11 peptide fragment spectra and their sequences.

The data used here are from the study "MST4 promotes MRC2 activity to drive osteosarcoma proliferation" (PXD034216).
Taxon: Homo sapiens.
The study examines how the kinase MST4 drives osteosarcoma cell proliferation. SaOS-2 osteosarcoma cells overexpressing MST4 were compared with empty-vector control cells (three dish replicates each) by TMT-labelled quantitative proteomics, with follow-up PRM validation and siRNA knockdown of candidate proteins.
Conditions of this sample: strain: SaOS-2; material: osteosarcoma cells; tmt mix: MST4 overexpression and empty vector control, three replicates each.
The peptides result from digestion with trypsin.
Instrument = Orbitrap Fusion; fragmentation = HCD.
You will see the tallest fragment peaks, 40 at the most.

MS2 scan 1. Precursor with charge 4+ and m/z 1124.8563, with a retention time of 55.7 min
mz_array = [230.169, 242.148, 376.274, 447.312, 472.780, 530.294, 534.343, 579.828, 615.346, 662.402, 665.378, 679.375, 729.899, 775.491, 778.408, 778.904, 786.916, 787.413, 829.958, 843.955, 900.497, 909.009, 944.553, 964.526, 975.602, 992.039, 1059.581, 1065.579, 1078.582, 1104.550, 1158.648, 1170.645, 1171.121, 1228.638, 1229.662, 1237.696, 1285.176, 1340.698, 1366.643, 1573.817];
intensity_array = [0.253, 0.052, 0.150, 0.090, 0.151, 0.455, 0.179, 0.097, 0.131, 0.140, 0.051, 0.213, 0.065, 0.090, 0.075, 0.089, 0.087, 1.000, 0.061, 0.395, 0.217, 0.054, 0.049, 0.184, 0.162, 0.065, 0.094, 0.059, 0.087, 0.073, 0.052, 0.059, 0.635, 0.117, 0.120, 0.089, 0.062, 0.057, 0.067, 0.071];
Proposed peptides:
- [TMT6plex]-NQK[TMT6plex]DDVAQTDLLQIDPNFGSK[TMT6plex]EDFDSLLQSAK[TMT6plex] (confidence 99%)
Ions assigned:
b10(2+) 787.413
y17(2+) 1171.121
b5(2+) 530.294
b11(2+) 843.955
cleaved tag 230.169
b12(2+) 900.497
b8(2+) 679.375
b13(2+) 964.526
y3 534.343
y7 975.602
b4(2+) 472.780
y1 376.274
y4 662.402
b7(2+) 615.346
y18(2+) 1228.638
b6(2+) 579.828
b5 1059.581
y5 775.491
y2 447.312
y9 1237.696
b10-NH3(2+) 778.904
b15(2+) 1078.582
b10-H2O(2+) 778.408
b10 1573.817
b9(2+) 729.899
y14(2+) 992.039
y19(2+) 1285.176
y15(2+) 1065.579
b6 1158.648
internal LQ 242.148
b4 944.553

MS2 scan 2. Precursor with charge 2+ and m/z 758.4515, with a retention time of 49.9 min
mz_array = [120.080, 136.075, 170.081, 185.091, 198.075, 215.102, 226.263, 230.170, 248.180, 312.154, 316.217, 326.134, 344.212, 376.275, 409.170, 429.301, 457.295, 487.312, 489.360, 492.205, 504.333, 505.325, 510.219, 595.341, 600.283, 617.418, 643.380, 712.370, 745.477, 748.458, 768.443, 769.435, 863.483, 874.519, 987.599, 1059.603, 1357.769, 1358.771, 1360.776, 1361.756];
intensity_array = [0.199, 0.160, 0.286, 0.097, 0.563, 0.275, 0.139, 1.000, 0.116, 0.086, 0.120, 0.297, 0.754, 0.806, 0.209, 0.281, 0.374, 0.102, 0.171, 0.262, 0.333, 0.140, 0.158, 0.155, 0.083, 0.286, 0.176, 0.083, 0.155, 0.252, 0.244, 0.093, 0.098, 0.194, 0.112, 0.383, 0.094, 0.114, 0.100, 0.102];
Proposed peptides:
- [TMT6plex]-NLPVDMQLK[TMT6plex] (confidence 99%)
Ions assigned:
cleaved tag 230.170
y1 376.275
b1 344.212
y7 1059.603
b2 457.295
y3 617.418
a2 429.301
y4 748.458
b5 768.443
y2 489.360
a1 316.217
y5 863.483
internal PVD 312.154

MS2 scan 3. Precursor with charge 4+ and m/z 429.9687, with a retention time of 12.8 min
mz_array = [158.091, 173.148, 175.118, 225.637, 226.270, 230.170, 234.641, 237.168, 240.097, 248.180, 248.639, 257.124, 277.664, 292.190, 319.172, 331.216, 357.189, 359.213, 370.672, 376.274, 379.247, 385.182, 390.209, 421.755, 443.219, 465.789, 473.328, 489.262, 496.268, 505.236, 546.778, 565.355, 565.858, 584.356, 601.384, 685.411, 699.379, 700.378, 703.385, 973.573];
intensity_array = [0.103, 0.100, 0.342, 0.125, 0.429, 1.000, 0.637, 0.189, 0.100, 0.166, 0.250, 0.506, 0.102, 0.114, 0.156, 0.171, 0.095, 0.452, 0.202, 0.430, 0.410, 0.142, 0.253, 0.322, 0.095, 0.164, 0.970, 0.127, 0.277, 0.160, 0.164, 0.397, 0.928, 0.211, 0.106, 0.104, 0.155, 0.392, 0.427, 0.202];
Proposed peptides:
- [TMT6plex]-EHEDK[TMT6plex]DDASGR (confidence 99%)
Ions assigned:
cleaved tag 230.170
b1 359.213
y1 175.118
b2 496.268
y4 390.209
b2(2+) 248.639
b4(2+) 370.672
a1 331.216
y8(2+) 546.778
y5 505.236
y3 319.172
y7(2+) 489.262
y1-NH3 158.091
b7(3+) 443.219

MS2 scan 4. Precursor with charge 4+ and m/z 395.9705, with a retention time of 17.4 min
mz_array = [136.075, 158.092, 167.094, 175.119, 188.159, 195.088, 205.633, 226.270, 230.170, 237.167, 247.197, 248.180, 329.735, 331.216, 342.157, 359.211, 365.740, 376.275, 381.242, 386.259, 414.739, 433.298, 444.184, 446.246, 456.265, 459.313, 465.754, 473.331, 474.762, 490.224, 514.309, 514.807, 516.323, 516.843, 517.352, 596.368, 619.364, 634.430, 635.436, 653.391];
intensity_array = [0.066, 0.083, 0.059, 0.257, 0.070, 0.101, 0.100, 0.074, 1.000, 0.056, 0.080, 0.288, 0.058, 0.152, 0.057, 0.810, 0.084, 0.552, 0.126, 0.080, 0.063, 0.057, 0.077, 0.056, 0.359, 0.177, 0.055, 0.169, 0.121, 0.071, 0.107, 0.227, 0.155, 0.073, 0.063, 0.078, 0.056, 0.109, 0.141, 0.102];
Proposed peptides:
- [TMT6plex]-EPLGTHGHM[Oxidation]K[TMT6plex] (confidence 90%)
Ions assigned:
cleaved tag 230.170
b1 359.211
y1 376.275
b2 456.265
y2-CH4SO 459.313
a1 331.216
y4-CH4SO 653.391
y3-CH4SO 596.368

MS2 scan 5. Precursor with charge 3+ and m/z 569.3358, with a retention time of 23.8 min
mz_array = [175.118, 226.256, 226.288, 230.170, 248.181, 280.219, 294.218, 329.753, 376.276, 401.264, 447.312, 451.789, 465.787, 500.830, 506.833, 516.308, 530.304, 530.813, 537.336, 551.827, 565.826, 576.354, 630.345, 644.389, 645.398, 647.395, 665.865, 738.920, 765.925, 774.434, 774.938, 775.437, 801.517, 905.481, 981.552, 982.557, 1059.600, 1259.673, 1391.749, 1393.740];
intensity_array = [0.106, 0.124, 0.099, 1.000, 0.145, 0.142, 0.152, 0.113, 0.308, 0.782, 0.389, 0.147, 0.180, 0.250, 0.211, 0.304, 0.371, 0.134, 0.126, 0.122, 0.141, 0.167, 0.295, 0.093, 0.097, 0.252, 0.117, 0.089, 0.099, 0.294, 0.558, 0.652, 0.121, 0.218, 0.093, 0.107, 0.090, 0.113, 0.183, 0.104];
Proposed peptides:
- [TMT6plex]-K[TMT6plex]VDEEAEAK[TMT6plex] (confidence 99%)
Ions assigned:
cleaved tag 230.170
b3(2+) 401.264
y2 447.312
b5(2+) 530.304
y1 376.276
b7(2+) 630.345
y4 647.395
y6 905.481
b4(2+) 465.787
y3 576.354
b1(2+) 294.218
b6(2+) 565.826
b3 801.517
b8(2+) 665.865
b7 1259.673
b5 1059.600

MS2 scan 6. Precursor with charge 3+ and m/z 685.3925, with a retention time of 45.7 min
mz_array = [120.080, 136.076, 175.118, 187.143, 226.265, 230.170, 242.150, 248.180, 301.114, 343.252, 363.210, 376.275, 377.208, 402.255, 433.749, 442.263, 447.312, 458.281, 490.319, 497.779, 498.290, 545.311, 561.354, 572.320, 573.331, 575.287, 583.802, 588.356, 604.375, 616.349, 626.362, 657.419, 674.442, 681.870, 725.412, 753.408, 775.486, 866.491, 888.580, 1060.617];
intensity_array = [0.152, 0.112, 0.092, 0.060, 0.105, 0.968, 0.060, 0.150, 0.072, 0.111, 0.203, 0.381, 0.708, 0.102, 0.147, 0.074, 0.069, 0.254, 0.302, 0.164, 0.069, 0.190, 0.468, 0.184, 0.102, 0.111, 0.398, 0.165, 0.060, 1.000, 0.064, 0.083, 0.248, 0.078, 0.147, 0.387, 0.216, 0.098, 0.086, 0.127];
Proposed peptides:
- [TMT6plex]-LDSAHLQGDLTLANK[TMT6plex] (confidence 99%)
Ions assigned:
b4 616.349
cleaved tag 230.170
b5(2+) 377.208
y3 561.354
b9(2+) 583.802
b5 753.408
y1 376.275
y2 490.319
b2 458.281
y4 674.442
y5 775.486
b3 545.311
a4 588.356
b7(2+) 497.779
b6(2+) 433.749
a5 725.412
y8 1060.617
b9-NH3(2+) 575.287
b1 343.252
b6 866.491
y4-NH3 657.419
internal QGD 301.114
internal LQ 242.150

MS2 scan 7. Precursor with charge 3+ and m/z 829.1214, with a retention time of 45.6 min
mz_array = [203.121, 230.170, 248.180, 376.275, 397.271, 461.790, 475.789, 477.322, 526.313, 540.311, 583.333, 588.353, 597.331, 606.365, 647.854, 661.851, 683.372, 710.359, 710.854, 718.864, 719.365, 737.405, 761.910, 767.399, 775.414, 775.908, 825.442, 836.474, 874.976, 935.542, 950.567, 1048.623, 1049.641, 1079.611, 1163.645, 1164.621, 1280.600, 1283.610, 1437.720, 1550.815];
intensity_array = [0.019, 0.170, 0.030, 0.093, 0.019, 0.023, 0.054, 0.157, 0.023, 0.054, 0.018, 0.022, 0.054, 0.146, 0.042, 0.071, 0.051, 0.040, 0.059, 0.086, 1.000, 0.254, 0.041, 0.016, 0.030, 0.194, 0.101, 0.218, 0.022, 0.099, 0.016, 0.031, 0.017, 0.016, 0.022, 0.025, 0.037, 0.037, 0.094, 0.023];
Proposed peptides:
- [TMT6plex]-SK[TMT6plex]FEENEDIVVMETK[TMT6plex] (confidence 99%)
Ions assigned:
b8(2+) 719.365
y4 737.405
y5 836.474
b9(2+) 775.908
cleaved tag 230.170
y2 477.322
y3 606.365
b10(2+) 825.442
y6 935.542
b8 1437.720
y1 376.275
b7(2+) 661.851
b8-NH3(2+) 710.854
b4(2+) 475.789
b6(2+) 597.331
b5(2+) 540.311
b8-H2O(2+) 710.359
y7 1048.623
b9 1550.815
y3-H2O 588.353
y8 1163.645
b11(2+) 874.976
b5 1079.611
b9-NH3(2+) 767.399
b4 950.567

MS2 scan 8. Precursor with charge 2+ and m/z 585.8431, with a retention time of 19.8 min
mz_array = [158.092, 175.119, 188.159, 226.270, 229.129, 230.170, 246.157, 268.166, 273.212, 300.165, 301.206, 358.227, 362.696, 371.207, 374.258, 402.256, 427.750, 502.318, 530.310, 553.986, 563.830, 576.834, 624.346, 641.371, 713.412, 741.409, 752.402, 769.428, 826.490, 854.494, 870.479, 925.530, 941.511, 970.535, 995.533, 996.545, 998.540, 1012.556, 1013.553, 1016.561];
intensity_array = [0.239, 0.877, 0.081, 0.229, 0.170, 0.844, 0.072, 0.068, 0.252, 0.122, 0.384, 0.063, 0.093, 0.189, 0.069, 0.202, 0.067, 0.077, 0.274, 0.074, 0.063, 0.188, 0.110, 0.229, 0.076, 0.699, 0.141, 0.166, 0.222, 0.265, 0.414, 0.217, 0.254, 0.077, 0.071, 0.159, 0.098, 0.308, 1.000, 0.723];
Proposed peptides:
- [TMT6plex]-ATQGPGLAAR (confidence 99%)
Ions assigned:
y1 175.119
cleaved tag 230.170
b6 741.409
y9 870.479
b1 301.206
b3 530.310
b7 854.494
a1 273.212
y1-NH3 158.092
y7 641.371
b8 925.530
b2 402.256
p-H2O(2+) 576.834
y2-NH3 229.129
y8 769.428
y8-NH3 752.402
y3-NH3 300.165
y7-NH3 624.346
a3 502.318
a6 713.412
y2 246.157
a2 374.258
internal PGL 268.166

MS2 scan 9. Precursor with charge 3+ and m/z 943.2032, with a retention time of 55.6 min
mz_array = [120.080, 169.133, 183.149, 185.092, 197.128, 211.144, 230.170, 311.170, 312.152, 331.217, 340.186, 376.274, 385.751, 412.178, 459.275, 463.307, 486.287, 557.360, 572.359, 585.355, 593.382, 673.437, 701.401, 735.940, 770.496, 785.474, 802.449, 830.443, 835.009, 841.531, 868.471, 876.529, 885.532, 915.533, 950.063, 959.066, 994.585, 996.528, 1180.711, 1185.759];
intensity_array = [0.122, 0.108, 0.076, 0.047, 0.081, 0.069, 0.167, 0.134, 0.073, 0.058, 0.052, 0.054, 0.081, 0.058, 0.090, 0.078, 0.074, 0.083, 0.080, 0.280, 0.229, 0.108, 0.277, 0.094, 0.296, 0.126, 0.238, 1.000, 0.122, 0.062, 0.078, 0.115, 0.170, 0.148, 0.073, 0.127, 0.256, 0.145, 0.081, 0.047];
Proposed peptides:
- [TMT6plex]-AGAGVPGEQPVDLNLPLEAPPISK[TMT6plex] (confidence 90%)
Ions assigned:
y5 770.496
b5 585.355
cleaved tag 230.170
b9 996.528
internal GVPG 311.170
y4 673.437
a5 557.360
y5(2+) 385.751
y9 1180.711
b8 868.471
y2 463.307
b4 486.287
internal PVD 312.152
y6 841.531
internal PGEQ 412.178
y1 376.274
internal PLE 340.186

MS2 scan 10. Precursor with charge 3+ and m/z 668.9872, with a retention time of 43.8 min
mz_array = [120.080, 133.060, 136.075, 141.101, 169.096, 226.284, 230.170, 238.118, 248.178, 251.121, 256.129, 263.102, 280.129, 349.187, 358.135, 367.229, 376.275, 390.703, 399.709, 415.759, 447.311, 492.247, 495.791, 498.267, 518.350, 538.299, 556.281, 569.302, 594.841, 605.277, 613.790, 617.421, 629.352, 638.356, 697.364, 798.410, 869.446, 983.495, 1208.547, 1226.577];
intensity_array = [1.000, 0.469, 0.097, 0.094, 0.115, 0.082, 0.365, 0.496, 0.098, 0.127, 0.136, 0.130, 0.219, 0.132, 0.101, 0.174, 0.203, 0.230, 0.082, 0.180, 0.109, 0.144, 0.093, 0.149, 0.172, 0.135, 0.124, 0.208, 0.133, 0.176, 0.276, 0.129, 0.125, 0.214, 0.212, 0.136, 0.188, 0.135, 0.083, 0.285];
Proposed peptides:
- [TMT6plex]-HMAQTANQDPASIMFN (confidence 99%)
Ions assigned:
F immonium 120.080
internal PAS-H2O 238.118
y1 133.060
cleaved tag 230.170
b9 1226.577
b9(2+) 613.790
b5-H2O(2+) 390.703
y2 280.129
b4 697.364
b3 569.302
b6 869.446
b9-NH3(2+) 605.277
b1 367.229
b2 498.267
b7(2+) 492.247
b5 798.410
internal PAS 256.129
b7 983.495
b4(2+) 349.187
y2-NH3 263.102
b8(2+) 556.281
internal PA 169.096
internal NQD 358.135
internal PA-CO 141.101
b5(2+) 399.709

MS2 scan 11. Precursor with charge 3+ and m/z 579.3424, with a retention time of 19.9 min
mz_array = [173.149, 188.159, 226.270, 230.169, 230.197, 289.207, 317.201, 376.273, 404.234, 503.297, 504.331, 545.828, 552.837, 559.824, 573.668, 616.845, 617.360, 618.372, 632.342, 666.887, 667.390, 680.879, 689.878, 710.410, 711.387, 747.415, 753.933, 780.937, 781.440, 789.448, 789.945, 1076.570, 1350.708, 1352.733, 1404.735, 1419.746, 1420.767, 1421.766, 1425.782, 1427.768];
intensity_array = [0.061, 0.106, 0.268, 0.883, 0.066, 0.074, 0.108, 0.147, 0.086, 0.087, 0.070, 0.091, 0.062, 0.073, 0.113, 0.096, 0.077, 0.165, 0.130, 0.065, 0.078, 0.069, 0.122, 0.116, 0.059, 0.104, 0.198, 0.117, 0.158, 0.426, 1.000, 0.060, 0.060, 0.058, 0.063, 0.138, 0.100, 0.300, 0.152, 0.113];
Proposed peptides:
- [TMT6plex]-SSVEK[TMT6plex]ENQK[TMT6plex] (confidence 99%)
Ions assigned:
cleaved tag 230.169
y3 618.372
y1 376.273
b4 632.342
y8(2+) 710.410
p-NH3(3+) 573.668
b1 317.201
y4 747.415
b7(2+) 616.845
b3 503.297
b2 404.234
y7(2+) M+1 667.390
y6(2+) 617.360
a1 289.207
b6(2+) 559.824
y2 504.331
b8(2+) 680.879
y7(2+) 666.887
y5(2+) 552.837